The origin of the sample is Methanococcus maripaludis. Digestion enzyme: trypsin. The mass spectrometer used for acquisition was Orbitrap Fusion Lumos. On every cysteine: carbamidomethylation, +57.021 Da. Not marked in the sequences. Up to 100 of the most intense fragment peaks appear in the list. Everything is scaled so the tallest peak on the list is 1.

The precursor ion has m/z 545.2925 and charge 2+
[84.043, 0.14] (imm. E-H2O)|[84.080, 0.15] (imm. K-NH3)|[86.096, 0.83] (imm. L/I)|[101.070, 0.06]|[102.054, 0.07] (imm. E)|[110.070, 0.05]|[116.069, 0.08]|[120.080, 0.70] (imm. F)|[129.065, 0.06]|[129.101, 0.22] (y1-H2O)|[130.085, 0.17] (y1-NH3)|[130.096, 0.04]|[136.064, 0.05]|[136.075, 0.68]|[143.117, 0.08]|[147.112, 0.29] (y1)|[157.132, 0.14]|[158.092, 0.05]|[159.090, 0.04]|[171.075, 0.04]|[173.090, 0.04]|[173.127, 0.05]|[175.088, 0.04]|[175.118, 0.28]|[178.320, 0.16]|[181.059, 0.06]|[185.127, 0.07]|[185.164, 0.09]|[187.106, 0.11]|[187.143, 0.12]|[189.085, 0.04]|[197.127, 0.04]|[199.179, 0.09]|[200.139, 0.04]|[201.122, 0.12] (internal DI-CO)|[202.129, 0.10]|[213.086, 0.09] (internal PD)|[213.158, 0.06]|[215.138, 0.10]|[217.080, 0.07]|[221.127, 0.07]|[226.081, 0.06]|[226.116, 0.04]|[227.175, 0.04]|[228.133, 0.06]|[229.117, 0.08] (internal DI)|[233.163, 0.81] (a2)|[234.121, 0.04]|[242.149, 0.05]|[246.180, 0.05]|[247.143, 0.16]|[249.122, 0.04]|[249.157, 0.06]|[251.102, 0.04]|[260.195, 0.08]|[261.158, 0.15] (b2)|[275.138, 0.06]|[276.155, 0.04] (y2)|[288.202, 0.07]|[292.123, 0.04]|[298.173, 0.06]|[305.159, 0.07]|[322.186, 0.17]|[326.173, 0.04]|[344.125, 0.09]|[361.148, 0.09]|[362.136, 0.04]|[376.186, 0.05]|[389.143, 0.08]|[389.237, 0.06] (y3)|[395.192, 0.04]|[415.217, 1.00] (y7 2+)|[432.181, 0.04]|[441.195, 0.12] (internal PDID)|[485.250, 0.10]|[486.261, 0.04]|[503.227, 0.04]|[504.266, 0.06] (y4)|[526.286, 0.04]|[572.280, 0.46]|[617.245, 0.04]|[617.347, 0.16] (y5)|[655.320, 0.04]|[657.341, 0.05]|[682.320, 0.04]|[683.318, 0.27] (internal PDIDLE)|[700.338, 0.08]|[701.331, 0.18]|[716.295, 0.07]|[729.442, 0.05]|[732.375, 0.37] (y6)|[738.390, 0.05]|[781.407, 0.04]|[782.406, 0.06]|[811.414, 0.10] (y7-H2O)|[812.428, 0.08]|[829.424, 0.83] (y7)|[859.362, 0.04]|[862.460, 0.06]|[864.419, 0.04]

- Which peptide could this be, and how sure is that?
  FLPDIDLEK [99%]

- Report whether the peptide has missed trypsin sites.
  Zero missed sites.